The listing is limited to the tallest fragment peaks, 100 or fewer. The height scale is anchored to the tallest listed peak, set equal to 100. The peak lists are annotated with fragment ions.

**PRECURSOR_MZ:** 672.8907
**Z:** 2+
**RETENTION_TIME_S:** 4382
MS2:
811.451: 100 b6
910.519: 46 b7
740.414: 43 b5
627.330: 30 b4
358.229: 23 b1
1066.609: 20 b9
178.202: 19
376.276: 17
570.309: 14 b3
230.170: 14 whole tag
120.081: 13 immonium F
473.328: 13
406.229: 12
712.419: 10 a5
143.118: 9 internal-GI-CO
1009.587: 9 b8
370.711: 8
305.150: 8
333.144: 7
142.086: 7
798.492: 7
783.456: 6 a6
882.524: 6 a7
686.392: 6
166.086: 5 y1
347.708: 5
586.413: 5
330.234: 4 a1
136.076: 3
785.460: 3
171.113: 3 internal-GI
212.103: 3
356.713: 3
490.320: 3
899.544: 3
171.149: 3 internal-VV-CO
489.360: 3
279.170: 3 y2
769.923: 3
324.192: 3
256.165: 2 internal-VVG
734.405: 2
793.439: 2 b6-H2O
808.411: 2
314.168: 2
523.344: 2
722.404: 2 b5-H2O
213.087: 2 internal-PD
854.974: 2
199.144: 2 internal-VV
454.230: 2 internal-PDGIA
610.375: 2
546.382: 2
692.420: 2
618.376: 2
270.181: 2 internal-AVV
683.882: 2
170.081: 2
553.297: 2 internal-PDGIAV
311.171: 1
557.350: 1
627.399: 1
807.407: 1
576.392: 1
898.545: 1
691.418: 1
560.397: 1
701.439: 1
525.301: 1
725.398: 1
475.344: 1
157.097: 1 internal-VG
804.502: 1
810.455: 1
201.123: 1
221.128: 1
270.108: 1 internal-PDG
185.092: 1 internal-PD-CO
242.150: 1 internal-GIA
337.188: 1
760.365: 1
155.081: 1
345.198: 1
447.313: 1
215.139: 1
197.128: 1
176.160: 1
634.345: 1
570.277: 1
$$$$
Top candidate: [TMT6plex]-QPDGIAVVGIF
Probability: 99%
PTMs: a TMT 6/10/11-plex tag on the N-terminus | Chemical formula: C60[13C]4H102N13[15N]O17 | Calculated mass: 1343.7652 Da | Share of listed intensity explained: 66% | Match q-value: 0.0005 | From protein: Carbonic anhydrase 3 (Ca3, P16015) | Residues: 136-146 | Organism: Mus musculus | Neutral mass: 1343.767 Da | Cleavage: one end was not made by the enzyme

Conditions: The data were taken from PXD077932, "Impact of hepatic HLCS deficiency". The sample under study is from Mus musculus. Peptides were produced with trypsin as the protease. Fragmentation: HCD; instrument: Orbitrap Fusion Lumos.